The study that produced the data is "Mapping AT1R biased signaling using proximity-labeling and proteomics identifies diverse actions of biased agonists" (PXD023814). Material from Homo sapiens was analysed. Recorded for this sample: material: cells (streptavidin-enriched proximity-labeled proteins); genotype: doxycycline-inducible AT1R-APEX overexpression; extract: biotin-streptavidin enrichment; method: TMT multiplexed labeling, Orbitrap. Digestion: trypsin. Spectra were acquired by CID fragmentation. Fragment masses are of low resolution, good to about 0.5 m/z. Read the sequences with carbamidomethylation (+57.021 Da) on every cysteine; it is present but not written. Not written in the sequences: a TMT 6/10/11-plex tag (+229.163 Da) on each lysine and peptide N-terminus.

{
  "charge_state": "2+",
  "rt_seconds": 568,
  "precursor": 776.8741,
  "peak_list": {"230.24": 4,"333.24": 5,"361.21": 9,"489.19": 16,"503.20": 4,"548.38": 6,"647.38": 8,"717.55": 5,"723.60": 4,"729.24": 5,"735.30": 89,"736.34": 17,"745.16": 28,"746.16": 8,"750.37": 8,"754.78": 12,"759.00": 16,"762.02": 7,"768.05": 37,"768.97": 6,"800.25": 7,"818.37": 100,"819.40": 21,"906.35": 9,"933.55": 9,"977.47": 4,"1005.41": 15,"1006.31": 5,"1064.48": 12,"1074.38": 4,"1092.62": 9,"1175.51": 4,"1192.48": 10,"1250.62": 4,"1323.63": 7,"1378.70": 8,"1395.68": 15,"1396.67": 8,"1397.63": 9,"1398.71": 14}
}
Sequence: MQMDGNVSGTQR (high)
Modified residues: only the fixed ones
Chemical formula: C58[13C]4H106N19[15N]O22S2
Calculated monoisotopic mass: 1551.7337 Da
Mass error: -0.0 ppm
Share of listed intensity explained: 72%
Cleavages seen: 9 of 11
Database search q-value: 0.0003
Source protein: Liprin-alpha-1 (PPFIA1, Q13136)
Position in protein: 1180-1191
Precursor neutral mass: 1551.734 Da
Order not fixed by the main ion series: G5-N6, G9-T10
Fragment assignments:
a1	333.24
b1	361.21
b2	489.19
y5	548.38
y6	647.38
b4	735.30
b4 isotope	736.34
prec-H2O++	768.05
y8-H2O	800.25
y8	818.37
y8 isotope	819.40
b6	906.35
y9	933.55
a7	977.47
b7	1005.41
b7 isotope	1006.31
y10	1064.48
b8-H2O	1074.38
b8	1092.62
y11-NH3	1175.51
y11	1192.48
b10	1250.62
b11	1378.70